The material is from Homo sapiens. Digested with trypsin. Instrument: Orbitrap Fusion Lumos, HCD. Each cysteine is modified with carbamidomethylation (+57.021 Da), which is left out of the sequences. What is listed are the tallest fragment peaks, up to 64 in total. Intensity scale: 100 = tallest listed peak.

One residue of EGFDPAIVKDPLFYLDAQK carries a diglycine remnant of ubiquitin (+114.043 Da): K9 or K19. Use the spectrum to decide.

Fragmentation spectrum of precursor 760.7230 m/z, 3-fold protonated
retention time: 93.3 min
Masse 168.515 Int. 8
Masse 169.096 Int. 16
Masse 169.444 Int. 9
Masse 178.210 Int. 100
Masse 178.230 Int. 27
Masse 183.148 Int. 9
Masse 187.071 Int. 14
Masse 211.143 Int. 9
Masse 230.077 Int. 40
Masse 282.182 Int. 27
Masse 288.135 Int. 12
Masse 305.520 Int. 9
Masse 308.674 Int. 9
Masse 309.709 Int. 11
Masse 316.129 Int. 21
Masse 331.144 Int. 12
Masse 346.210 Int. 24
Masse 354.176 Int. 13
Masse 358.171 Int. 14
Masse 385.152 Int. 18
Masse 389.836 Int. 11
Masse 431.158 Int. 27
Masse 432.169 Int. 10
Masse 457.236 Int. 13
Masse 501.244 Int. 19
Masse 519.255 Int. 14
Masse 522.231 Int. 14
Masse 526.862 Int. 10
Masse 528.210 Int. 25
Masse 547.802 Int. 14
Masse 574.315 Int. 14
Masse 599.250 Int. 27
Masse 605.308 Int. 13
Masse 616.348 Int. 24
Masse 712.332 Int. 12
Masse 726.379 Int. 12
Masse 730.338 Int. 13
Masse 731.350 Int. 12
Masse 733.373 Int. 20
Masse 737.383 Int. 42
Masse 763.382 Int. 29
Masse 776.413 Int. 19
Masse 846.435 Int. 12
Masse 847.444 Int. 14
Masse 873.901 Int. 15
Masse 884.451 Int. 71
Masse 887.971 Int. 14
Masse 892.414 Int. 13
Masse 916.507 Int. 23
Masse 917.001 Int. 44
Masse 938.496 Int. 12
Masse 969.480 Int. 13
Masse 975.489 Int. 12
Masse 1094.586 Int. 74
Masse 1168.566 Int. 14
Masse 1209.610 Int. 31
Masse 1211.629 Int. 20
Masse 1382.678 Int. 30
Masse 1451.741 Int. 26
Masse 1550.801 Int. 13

Putting the modification on K9 matches y6 at 737.383, y7 at 884.451 and y9 at 1094.586; putting it on K19 does not. Assigned site K9: EGFDPAIVK(gg)DPLFYLDAQK.

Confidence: high, 99%
Peak annotations: 169.10: PA internal, 183.15: PL-CO internal, 187.07: b2, 211.14: PL internal, 282.18: PAI internal, 316.13: b3-H2O, 346.21: y3, 358.17: K(gg)D internal, 431.16: b4-H2O, 457.24: VK(gg)D internal, 528.21: b5-H2O, 547.80: y9(2+), 574.32: y5, 599.25: b6-H2O, 605.31: y10(2+), 712.33: b7-H2O, 726.38: y11(2+), 730.34: b7, 737.38: y6, 763.38: b13-H2O(2+), 884.45: y7, 916.51: y15(2+), 917.00: y15(2+) 13C, 1094.59: y9, 1168.57: b10-H2O, 1209.61: y10, 1451.74: y11, 1550.80: y12